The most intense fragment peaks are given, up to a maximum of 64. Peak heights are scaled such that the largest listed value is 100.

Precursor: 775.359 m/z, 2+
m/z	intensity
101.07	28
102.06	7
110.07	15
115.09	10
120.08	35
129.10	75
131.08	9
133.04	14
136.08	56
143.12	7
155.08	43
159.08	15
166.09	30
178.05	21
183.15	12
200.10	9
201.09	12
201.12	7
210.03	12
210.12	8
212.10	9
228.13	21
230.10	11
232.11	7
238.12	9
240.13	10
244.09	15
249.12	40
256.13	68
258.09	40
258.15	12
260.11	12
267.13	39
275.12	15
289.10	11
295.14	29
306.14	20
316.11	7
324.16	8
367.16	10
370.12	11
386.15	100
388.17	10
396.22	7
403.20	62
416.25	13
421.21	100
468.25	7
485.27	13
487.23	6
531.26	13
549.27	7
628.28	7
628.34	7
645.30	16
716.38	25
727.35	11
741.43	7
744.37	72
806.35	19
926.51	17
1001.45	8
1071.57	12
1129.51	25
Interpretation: KENLC[Carbamidomethyl]VPC[Carbamidomethyl]QPGTF
Conf.: 99%
Mods: carbamidomethylation on C5 and carbamidomethylation on C8 | Observed mass: 1548.703 Da
What each peak is:
- 101.07: imm. Q
- 102.06: imm. E
- 120.08: imm. F
- 133.04: imm. C(cam)
- 166.09: y1
- 238.12: int. PGT-H2O
- 240.13: b2-H2O
- 249.12: y2-H2O
- 256.13: int. PGT
- 258.15: b2
- 267.13: y2
- 306.14: y3-H2O
- 324.16: y3
- 386.15: int. PC[Carbamidomethyl]Q
- 388.17: int. NLC[Carbamidomethyl]
- 403.20: y4-H2O
- 421.21: y4
- 468.25: b4-NH3
- 485.27: b4
- 487.23: int. NLC[Carbamidomethyl]V
- 531.26: y5-H2O
- 549.27: y5
- 628.28: b5-NH3
- 645.30: b5
- 716.38: a6
- 727.35: b6-NH3
- 744.37: b6
- 806.35: y7
- 1001.45: b8
- 1129.51: b9

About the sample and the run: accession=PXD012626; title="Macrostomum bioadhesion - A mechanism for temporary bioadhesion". Biological source: Macrostomum lignano. Recorded for this sample: strain: DV1; material: tail tissue; extract: deglycosylated. Digestion: Lys-N. Instrument used: Q Exactive. Fragmentation used: HCD.